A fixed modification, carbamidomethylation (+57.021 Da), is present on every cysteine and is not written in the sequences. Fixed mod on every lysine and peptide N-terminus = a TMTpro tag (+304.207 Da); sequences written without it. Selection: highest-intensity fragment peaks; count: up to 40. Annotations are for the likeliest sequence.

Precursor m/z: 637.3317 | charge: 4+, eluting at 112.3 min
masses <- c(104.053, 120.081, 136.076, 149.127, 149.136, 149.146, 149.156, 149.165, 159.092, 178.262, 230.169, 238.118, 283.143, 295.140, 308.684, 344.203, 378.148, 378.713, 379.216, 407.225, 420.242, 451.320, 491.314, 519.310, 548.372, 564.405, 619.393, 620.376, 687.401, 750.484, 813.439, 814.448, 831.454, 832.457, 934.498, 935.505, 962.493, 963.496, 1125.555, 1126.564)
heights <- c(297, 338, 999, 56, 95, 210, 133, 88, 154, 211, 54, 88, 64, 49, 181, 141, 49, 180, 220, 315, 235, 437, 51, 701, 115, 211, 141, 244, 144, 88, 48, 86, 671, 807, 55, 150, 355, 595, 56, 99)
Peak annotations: immonium Y 136.076 | b2 519.310 | b6 831.454 | y1 451.320 | b7 962.493 | immonium F 120.081 | immonium M 104.053 | b1 420.242 | y2 564.405 | immonium W 159.092 | b4 687.401 | y3 750.484 | b8 1125.555 | a7 934.498 | a2 491.314 | b6-H2O 813.439
Putative peptide: DVPASGMYFMTYEWLK (confidence 0.99)
Modifications: only the fixed ones
Chemical formula: C107[13C]14H178N20[15N]4O31S2
Error: +3.7 ppm
Explained intensity: 53%
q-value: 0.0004
Order taken from the database: P3-A4, S5-G6, F9-E13

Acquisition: The sample comes from Mus musculus. Protease: trypsin. How were the spectra acquired? On Orbitrap Fusion Lumos, using HCD.